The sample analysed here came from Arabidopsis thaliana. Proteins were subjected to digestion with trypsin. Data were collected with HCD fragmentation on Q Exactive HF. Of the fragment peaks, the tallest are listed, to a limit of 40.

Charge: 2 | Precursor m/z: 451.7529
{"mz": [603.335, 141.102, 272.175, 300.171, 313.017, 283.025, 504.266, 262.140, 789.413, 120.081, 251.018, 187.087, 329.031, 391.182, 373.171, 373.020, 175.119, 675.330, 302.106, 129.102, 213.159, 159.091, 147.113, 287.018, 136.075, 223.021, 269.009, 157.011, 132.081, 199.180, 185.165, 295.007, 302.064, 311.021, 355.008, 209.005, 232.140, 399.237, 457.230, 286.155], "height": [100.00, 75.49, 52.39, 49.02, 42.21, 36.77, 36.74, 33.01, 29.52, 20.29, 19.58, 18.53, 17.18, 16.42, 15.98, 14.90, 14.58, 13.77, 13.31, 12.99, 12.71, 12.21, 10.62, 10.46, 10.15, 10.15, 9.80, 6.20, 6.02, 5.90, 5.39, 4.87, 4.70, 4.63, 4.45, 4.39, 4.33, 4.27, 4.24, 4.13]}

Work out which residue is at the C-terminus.
Lysine (K).

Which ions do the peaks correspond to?
147.113: y(1), 262.140: y(2), 391.182: y(3), 504.266: y(4), 603.335: y(5), 789.413: y(6), 300.171: b(2), 399.237: b(3), 129.102: y(1)-H2O, 373.171: y(3)-H2O, 272.175: a(2), 185.165: int. VL-CO, 213.159: int. VL, 286.155: int. WV, 457.230: int. VLED, 159.091: imm. W

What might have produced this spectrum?
LWVLEDK
ID confidence: firm

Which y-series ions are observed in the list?
y1, y2, y3, y4, y5 and y6.